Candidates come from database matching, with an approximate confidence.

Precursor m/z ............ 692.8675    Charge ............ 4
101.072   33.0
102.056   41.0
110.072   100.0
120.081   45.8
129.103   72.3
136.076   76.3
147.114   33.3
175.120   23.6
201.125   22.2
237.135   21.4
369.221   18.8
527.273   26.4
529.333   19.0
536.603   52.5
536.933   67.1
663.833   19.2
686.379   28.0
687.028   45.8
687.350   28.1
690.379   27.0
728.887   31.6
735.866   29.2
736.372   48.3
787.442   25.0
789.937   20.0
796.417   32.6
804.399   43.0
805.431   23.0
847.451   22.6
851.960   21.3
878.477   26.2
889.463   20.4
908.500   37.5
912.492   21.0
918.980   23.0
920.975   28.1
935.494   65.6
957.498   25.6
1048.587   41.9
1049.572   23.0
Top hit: HVGKETLYNEALDHLLGPTYAEAVK 90%
Formula: C125H194N32O39; Calculated monoisotopic mass: 2767.4181 Da; Precursor mass error: +8.2 ppm; Explained intensity: 53%; Bond coverage: 8 of 24; Source protein: Trigger factor (tig, A0A8S0Y1G2); Protein positions: 57-81; Organism: Acididesulfobacillus acetoxydans; Precursor neutral mass: 2767.441 Da; Residues the ladder does not order: H1-V2, G3-Y8, N9-D13, P18-V24
Ions assigned: immonium E 102.056 | immonium H 110.072 | y_1-H2O 129.103 | immonium Y 136.076 | y_1 147.114 | b_2 237.135 | b_14(3+) 536.603 | b_14(3+) iso1 536.933 | b_13(2+) 735.866 | b_13(2+) iso1 736.372 | b_14(2+) 804.399 | y_8 878.477 | y_17(2+) 920.975 | y_9 935.494 | y_10 1048.587

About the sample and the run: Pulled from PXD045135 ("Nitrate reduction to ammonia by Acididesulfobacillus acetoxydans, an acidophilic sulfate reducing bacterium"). Origin (species): Acididesulfobacillus acetoxydans. Recorded for this sample: strain: DSM 29876; material: cells; medium: anoxic basal medium with glycerol and yeast extract; time: mid-exponential phase; treatment: nitrate as electron acceptor (20 mM nitrate). Cleavage enzyme: trypsin. For these measurements the instrument was Orbitrap Exploris 480 and fragmentation was done by HCD.